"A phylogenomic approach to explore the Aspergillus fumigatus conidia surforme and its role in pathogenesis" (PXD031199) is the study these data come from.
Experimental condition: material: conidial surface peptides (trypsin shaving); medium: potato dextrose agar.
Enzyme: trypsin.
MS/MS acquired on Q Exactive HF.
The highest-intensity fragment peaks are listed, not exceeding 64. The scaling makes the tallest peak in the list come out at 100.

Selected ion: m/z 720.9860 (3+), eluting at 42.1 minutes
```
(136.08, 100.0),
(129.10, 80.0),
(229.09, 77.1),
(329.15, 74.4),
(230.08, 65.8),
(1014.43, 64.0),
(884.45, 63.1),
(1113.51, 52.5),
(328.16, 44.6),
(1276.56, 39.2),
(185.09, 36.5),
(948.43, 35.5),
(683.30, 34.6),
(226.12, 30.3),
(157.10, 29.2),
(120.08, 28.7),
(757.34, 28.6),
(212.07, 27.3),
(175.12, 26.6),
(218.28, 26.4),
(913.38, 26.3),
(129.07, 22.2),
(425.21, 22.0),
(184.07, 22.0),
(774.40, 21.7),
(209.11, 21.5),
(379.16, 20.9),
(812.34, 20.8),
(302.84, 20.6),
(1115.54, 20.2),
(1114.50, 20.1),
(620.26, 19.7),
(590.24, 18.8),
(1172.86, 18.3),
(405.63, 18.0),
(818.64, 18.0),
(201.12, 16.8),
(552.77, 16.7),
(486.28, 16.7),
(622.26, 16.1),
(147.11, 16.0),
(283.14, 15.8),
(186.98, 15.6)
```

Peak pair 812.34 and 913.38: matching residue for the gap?
Observed 101.04, residue mass 101.05, matched to threonine (T).

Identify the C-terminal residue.
The residue is arginine (R).

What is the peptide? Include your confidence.
GAPSNSYAHYVTTEEEYSR (near certain, 99%)

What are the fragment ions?
175.12 y1 +R; 425.21 y3 +YS; 683.30 y5 +EE; 812.34 y6 +E; 913.38 y7 +T; 1014.43 y8 +T; 1113.51 y9 +V; 1276.56 y10 +Y; 129.07 b2 +GA; 226.12 b3 +P; 136.08 imm(Y)

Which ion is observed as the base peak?
Ion imm(Y) is the peak at m/z 136.08: the immonium ion of tyrosine.